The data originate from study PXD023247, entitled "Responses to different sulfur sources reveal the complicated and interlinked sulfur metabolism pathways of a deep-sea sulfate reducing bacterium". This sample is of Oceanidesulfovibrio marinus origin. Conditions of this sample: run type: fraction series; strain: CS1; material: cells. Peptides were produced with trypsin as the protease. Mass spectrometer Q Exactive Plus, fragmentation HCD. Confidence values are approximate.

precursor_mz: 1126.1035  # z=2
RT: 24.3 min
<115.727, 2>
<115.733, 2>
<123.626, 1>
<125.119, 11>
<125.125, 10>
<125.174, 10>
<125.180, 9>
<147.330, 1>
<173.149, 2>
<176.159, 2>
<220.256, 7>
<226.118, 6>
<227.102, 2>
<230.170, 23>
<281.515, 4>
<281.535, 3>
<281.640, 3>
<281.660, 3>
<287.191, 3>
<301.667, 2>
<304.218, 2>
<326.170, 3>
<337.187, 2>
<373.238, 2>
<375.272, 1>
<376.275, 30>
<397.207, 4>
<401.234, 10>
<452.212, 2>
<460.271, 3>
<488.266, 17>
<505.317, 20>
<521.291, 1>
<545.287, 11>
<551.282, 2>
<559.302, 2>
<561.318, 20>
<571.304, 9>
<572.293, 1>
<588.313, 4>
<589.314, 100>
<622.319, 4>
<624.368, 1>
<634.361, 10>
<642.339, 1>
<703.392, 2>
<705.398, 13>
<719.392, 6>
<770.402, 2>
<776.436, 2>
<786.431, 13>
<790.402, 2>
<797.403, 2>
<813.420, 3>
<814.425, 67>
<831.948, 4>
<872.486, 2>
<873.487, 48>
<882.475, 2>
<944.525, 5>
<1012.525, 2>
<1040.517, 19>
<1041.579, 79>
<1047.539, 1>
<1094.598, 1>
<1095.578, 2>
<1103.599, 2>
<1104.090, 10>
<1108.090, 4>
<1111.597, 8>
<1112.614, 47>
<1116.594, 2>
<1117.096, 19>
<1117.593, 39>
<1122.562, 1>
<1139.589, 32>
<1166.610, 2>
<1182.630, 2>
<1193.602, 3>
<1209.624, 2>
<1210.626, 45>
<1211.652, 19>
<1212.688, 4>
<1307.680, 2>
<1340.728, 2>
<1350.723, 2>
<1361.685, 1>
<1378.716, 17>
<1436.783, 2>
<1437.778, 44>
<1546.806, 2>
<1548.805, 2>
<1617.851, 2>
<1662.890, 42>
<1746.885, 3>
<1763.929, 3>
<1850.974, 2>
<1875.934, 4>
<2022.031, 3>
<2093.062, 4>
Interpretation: [TMT6plex]-GNSTPQPEVAPAPAAEEK[TMT6plex], confident
Chemical formula: C92[13C]8H161N23[15N]2O33 | Error: +1.2 ppm | Intensity explained: 84% | Backbone bonds with an ion: 16 of 17 | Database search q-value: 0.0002 | Protein match: Response regulator (DQK91_00740, A0A6P1ZPL4) | Observed mass: 2250.192 Da
Assigned peaks: 376.28 = y_1 +K[TMT6plex] | 505.32 = y_2 +E | 634.36 = y_3 +E | 705.40 = y_4 +A | 776.44 = y_5 +A | 873.49 = y_6 +P | 944.53 = y_7 +A | 1041.58 = y_8 +P | 1112.61 = y_9 +A | 1340.73 = y_11 +EV | 1437.78 = y_12 +P | 719.39 = y_12++ | 1662.89 = y_14 +PQ | 831.95 = y_14++ | 1763.93 = y_15 +T | 882.48 = y_15++ | 1850.97 = y_16 +S | 287.19 = b_1 +[TMT6plex]-G | 401.23 = b_2 +N | 488.27 = b_3 +S | 589.31 = b_4 +T | 814.43 = b_6 +PQ | 1040.52 = b_8 +PE | 1139.59 = b_9 +V | 1210.63 = b_10 +A | 1307.68 = b_11 +P | 1378.72 = b_12 +A | 1546.81 = b_14 +PA | 1617.85 = b_15 +A | 1746.89 = b_16 +E | 1875.93 = b_17 +E | 1094.60 = y_9-H2O | 1095.58 = y_9-NH3 | 1548.81 = y_13-NH3 | 571.30 = b_4-H2O | 572.29 = b_4-NH3 | 797.40 = b_6-NH3 | 1122.56 = b_9-NH3 | 1193.60 = b_10-NH3 | 1361.69 = b_12-NH3 | 373.24 = a_2 | 460.27 = a_3 | 561.32 = a_4 | 786.43 = a_6 | 1012.53 = a_8 | 1111.60 = a_9 | 1182.63 = a_10 | 1350.72 = a_12 | 1117.10 = parent-H2O++ | 1117.59 = parent-NH3++ | 226.12 = int PQ | 227.10 = int PE | 326.17 = int PEV | 337.19 = int APAP | 397.21 = int PEVA | 452.21 = int PQPE | 551.28 = int PQPEV | 622.32 = int PQPEVA | 230.17 = cleaved tag